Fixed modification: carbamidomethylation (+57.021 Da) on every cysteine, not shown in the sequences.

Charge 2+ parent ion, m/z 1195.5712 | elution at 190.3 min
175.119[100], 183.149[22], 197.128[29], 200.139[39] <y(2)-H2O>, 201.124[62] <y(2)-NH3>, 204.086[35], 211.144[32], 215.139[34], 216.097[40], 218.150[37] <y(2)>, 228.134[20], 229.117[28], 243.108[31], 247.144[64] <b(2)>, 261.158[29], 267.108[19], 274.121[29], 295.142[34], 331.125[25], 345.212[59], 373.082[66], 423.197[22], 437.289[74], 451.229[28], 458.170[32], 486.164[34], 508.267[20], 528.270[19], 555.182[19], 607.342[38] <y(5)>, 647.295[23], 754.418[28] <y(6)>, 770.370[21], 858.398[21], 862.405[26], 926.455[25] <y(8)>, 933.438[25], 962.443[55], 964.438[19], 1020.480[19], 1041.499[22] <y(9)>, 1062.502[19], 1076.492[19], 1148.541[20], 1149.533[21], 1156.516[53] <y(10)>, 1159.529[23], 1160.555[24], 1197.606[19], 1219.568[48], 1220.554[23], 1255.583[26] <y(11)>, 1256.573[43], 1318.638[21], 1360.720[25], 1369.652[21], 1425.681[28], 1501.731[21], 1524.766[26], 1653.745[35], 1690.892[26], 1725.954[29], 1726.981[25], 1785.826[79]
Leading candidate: VFLSNTNDMLVDDGDFFEIAK
Assignment confidence: 90%
Runners-up: nothing close
PTMs: none | Molecular formula: C107H160N24O36S | Error: +5.5 ppm | Explained intensity: 19% | Bond coverage: 8 of 20 | From protein: dihydropyrimidinase (G4VES1) | Order taken from the database: V1-F2, L3-L10, G14-D15, F17-I19, A20-K21

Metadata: Species: Schistosoma mansoni. Recorded for this sample: material: male head; time: adult, 45 days after mouse infection; sex: male. The peptides result from digestion with trypsin.